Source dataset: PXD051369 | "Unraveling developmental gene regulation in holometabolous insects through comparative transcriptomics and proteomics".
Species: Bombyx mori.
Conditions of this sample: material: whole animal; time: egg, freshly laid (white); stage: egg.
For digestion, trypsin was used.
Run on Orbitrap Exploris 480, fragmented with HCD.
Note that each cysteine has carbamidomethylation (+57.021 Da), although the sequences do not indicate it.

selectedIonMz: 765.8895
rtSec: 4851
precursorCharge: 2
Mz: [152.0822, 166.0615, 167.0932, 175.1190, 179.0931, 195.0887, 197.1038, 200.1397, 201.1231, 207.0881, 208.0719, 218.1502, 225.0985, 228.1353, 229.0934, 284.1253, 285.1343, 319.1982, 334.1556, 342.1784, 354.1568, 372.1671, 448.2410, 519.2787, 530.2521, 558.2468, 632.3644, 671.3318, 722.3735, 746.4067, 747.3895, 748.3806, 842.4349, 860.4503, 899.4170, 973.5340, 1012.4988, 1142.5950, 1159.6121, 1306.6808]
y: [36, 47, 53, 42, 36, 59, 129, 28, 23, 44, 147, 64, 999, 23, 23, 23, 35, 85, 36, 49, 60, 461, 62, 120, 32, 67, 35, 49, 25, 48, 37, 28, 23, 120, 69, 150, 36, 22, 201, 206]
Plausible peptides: {"SHFWLNNIAETAK": "99%"}
Modified residues: none; Bond coverage: 11 of 12; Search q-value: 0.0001; Neutral mass: 1529.764 Da
Labelled peaks: 218.15 is y_2; 319.20 is y_3; 448.24 is y_4; 519.28 is y_5; 632.36 is y_6; 746.41 is y_7; 860.45 is y_8; 973.53 is y_9; 1159.61 is y_10; 1306.68 is y_11; 722.37 is y_12++; 225.10 is b_2; 372.17 is b_3; 558.25 is b_4; 671.33 is b_5; 899.42 is b_7; 1012.50 is b_8; 200.14 is y_2-H2O; 201.12 is y_2-NH3; 842.43 is y_8-H2O; 1142.60 is y_10-NH3; 207.09 is b_2-H2O; 354.16 is b_3-H2O; 197.10 is a_2; 530.25 is a_4; 228.14 is internal-LN; 229.09 is internal-NN; 285.13 is internal-HF; 334.16 is internal-FW; 342.18 is internal-LNN